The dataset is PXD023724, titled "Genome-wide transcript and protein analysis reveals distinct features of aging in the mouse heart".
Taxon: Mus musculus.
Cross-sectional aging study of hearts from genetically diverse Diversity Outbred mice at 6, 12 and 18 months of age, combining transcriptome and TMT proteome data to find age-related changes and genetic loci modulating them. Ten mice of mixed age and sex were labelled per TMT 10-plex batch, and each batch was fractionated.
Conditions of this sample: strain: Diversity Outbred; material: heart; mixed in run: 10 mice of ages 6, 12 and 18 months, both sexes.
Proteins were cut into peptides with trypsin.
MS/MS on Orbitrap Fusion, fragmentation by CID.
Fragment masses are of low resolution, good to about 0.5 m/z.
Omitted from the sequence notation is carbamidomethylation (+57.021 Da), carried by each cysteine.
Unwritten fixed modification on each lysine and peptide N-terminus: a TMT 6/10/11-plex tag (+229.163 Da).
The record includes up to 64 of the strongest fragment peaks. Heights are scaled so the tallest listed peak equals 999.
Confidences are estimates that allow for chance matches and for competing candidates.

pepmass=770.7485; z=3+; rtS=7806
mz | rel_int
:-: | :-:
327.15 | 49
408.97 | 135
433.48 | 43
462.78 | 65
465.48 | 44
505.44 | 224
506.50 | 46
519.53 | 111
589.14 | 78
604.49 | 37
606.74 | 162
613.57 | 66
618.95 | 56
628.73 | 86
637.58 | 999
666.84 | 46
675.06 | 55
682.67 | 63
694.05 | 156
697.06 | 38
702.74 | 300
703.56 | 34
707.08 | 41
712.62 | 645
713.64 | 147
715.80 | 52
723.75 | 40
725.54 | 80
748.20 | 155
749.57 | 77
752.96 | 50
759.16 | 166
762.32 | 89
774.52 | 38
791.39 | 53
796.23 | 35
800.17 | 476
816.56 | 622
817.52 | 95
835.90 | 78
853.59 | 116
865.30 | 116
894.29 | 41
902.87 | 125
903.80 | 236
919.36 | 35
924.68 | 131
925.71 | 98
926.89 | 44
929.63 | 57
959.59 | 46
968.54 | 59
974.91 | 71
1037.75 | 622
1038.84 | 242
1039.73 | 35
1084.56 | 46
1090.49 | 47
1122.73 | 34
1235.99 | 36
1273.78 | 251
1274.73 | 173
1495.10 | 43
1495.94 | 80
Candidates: {"VVGQVPDLPSCLPLTDNTR": 0.99}
Modified residues: only the fixed ones
Monoisotopic mass: 2309.2252 Da
Precursor error: -0.7 ppm
Matched intensity: 69%
Cleavages seen: 8 of 18
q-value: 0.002
Protein's organism: Mus musculus
What each peak is:
408.97: y7++
465.48: y8++
505.44: y4
506.50: y4 isotope
519.53: b8++
589.14: y10++
613.57: b4
637.58: y11++
682.67: b11-H2O++
694.05: y12++
712.62: b5
713.64: b5 isotope
748.20: b12++
800.17: y14++
816.56: y7
817.52: y7 isotope
903.80: b15++
924.68: b7
925.71: b7 isotope
929.63: y8
1037.75: b8
1038.84: b8 isotope
1273.78: y11
1274.73: y11 isotope
1495.10: b12